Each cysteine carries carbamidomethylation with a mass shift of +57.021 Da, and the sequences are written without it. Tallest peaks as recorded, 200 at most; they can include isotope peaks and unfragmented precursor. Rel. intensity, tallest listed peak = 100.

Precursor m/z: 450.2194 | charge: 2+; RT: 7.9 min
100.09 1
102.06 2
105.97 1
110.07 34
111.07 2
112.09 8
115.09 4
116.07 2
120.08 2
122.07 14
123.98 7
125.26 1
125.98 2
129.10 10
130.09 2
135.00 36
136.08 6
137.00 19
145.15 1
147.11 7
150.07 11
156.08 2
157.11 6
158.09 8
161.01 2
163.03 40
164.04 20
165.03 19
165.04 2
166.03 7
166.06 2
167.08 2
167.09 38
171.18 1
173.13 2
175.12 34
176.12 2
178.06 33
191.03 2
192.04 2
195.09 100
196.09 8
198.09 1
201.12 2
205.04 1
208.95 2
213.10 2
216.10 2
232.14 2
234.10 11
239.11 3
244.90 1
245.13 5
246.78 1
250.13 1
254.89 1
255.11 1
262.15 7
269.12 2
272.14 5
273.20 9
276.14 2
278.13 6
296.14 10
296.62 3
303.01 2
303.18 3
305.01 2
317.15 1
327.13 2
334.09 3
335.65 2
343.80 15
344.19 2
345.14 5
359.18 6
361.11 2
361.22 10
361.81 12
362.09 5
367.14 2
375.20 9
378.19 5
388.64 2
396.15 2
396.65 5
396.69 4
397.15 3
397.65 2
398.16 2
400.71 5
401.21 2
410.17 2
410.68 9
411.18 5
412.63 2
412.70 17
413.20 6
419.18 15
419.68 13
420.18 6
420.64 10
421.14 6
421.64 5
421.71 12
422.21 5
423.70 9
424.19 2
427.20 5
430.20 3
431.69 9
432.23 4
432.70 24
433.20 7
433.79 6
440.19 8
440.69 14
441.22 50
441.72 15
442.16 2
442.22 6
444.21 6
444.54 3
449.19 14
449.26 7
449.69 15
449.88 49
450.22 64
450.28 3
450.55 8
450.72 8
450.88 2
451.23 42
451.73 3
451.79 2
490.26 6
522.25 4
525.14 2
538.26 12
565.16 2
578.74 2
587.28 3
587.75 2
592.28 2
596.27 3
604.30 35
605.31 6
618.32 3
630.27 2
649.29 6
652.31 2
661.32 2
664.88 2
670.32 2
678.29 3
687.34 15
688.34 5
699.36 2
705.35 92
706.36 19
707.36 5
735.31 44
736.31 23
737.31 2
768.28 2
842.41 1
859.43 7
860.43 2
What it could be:
1. GHTNQ(+0.98)VSR (confidence 98%)
Mods: deamidation on Q5; Precursor mass error: -1.6 ppm; Explained intensity: 44%; Backbone bonds with an ion: 7 of 7; Organism: Homo sapiens; Measured neutral mass: 898.424 Da; Order taken from the database: none
Annotated peaks:
  195.09 b2
  705.35 y6
  450.22 prec++
  441.22 prec-H2O++
  167.09 a2
  604.30 y5
  175.12 y1
  110.07 imm H
  706.36 y6 isotope
  412.70 y7-H2O++
  687.34 y6-H2O
  441.72 prec-H2O++ isotope
  421.71 y7++
  361.22 y3
  296.14 b3
  112.09 imm R-NH3
  196.09 b2 isotope
  450.72 prec++ isotope
  158.09 y1-NH3
  262.15 y2
  605.31 y5 isotope
  278.13 b3-H2O
  413.20 y7-H2O++ isotope
  442.22 prec-H2O++ 2nd isotope
  157.11 y1-H2O
  444.21 int. TNQ(+0.98)V
  490.26 y4
  707.36 y6 2nd isotope
  345.14 int. TNQ(+0.98)
  422.21 y7++ isotope
  245.13 y2-NH3
  587.28 y5-NH3
  239.11 int. HT
  410.17 b4
  176.12 y1 isotope
  344.19 y3-NH3
  111.07 imm H isotope
  216.10 int. TN
  198.09 int. TN-H2O
  842.41 y7

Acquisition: Sample organism: Homo sapiens. MS/MS fragmentation: HCD.